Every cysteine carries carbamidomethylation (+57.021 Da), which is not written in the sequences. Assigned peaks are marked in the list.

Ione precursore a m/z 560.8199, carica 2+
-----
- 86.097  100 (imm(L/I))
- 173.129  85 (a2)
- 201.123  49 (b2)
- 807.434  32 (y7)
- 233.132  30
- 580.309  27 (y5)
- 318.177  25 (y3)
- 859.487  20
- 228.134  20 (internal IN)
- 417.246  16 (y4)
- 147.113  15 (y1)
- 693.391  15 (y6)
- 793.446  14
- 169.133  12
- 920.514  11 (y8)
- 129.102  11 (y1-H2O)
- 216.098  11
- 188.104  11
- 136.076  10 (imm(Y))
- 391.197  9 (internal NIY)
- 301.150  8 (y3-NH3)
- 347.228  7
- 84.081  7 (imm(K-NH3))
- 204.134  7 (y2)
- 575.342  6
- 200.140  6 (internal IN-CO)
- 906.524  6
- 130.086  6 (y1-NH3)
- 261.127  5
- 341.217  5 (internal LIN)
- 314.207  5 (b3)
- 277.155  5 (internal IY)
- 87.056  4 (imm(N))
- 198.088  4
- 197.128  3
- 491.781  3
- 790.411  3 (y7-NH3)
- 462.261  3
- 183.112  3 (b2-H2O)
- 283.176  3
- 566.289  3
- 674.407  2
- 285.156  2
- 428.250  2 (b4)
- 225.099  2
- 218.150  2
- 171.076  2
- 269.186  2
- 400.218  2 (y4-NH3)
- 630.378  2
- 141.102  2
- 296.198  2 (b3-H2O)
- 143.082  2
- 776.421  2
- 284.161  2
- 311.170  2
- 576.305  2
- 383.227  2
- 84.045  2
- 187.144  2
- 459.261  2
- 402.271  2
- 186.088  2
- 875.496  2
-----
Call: SLINIYVNGK - 0.99
Mods: none
Formula: C51H85N13O15
Explained intensity: 73%
Bond coverage: 8 of 9
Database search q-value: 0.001
Taxon: Nitrososphaera viennensis
Precursor neutral mass: 1119.625 Da
Stretches of unproven order: S1-L2

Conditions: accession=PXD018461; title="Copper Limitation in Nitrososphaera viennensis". organism=Nitrososphaera viennensis EN76. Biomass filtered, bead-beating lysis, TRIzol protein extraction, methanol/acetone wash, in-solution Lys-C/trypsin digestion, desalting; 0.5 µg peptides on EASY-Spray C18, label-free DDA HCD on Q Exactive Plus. Recorded for this sample: strain: EN76; material: cells; treatment: copper limitation (TETA chelator); time: 13 days; extract: TRIzol protein extract. Proteins were proteolysed with trypsin. MS used: Q Exactive Plus. Charge deconvolution was applied to those fragments whose charge was readable.